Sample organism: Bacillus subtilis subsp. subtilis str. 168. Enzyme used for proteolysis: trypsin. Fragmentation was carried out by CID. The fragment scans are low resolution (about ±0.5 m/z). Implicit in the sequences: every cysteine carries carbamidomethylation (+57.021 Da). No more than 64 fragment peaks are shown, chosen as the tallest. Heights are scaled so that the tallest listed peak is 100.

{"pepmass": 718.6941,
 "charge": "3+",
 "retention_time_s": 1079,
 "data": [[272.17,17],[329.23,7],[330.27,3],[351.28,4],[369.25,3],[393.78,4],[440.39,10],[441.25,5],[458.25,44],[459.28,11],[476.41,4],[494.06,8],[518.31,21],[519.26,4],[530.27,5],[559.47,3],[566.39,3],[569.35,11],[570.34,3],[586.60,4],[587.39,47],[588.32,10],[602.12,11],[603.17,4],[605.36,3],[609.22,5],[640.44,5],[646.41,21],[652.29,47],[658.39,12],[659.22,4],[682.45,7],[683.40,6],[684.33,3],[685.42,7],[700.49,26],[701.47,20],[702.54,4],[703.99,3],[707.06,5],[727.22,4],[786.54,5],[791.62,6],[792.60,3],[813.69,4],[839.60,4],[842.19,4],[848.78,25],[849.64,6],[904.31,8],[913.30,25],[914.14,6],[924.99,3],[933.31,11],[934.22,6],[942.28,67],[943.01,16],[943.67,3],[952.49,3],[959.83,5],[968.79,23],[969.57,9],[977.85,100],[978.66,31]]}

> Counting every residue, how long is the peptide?
Residues: 18.

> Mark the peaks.
y16 2+ 977.85
b16 2+ 942.28
y16 3+ 652.29
y14 2+ 848.78
y15 2+ 913.30
y2 272.17
y5 658.39
y10 2+ 602.12
y13 2+ 791.62
y5-H2O 640.44
y4 530.27
y6 786.54
y5 isotope 659.22
b8 952.49

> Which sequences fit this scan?
TVEENEHISETVKKEEPR, 0.99